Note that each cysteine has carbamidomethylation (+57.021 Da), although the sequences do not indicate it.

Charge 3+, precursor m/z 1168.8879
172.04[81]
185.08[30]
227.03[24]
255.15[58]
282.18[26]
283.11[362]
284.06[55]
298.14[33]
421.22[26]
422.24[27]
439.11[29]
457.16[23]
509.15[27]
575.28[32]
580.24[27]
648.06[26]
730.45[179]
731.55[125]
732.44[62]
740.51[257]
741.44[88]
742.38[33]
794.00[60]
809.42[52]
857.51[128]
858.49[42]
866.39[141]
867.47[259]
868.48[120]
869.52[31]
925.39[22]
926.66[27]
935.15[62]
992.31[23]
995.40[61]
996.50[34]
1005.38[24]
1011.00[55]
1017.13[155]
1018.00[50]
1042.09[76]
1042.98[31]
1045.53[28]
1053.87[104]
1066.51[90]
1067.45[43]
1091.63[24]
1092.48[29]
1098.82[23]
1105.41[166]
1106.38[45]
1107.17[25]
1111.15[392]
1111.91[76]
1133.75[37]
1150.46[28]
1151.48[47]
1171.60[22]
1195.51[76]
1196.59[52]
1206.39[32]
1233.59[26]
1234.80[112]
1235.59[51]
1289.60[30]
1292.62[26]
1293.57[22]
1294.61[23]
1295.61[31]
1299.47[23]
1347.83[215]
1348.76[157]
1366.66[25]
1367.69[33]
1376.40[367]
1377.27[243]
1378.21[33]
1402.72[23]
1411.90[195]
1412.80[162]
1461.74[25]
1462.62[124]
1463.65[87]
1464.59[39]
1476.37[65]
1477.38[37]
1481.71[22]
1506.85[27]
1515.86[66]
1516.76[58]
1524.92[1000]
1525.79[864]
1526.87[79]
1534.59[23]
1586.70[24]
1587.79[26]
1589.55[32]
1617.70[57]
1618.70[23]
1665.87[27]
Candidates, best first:
1. SSPGQPEAGPEGAQER(+10)PSQAAPAVEAEGPGSSQAPR(+10), probability 0.99
PTMs: a heavy SILAC label on R16 and a heavy SILAC label on R36; Calculated monoisotopic mass: 3503.6416 Da; Bond coverage: 17 of 35; Source protein: Alpha-taxilin (TXLNA, P40222)
Peak annotations:
| m/z | ion |
|---|---|
| 185.08 | y1 |
| 282.18 | y2 |
| 457.16 | b5 |
| 809.42 | y8 |
| 866.39 | y9 |
| 995.40 | y10 |
| 996.50 | y10 isotope |
| 1017.13 | y31^3 |
| 1042.09 | y21^2 |
| 1066.51 | y11 |
| 1067.45 | y11 isotope |
| 1111.15 | y34^3 |
| 1195.51 | y12 |
| 1196.59 | y12 isotope |
| 1234.80 | y25^2 |
| 1294.61 | y13 |
| 1347.83 | y27^2 |
| 1376.40 | y28^2 |
| 1411.90 | y29^2 |
| 1462.62 | y15 |
| 1463.65 | y15 isotope |
| 1476.37 | y30^2 |
| 1524.92 | y31^2 |
| 1586.70 | y17-H2O |
| 1665.87 | y34^2 |

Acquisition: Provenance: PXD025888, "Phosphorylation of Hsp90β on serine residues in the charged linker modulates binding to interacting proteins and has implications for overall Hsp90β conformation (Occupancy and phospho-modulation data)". Biological source: Homo sapiens. MS/MS acquired on Orbitrap Fusion. The fragment scans are low resolution (about ±0.5 m/z).